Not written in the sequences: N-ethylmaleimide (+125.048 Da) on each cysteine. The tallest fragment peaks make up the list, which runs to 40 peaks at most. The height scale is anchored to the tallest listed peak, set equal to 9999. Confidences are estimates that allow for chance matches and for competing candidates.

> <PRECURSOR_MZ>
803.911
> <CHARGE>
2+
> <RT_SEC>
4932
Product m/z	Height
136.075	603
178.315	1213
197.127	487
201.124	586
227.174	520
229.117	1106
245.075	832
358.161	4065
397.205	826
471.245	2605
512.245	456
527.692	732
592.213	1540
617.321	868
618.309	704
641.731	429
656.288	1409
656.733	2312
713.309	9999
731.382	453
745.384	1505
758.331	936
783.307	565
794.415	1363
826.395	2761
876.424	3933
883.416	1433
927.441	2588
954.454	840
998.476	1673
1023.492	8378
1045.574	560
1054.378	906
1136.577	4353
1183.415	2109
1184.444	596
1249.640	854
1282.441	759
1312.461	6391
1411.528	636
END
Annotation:
201.124,a(2)
229.117,b(2)
358.161,b(3)
471.245,b(4)
512.245,y(8)^2
617.321,y(5)
745.384,y(6)
876.424,y(7)
1023.492,y(8)
1136.577,y(9)
Candidate sequences:
#1 IDELLFMQEEIAR (confidence 0.99)
Mods: none | Molecular formula: C71H115N17O23S | Explained intensity: 37% | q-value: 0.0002

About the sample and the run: Species in the dataset: Yarrowia lipolytica and Rhodotorula toruloides. Experimental condition: strain: IFO0880; material: cells; method: label-free data-dependent acquisition, Orbitrap Fusion Lumos. Enzyme: trypsin. Fragmentation technique: HCD.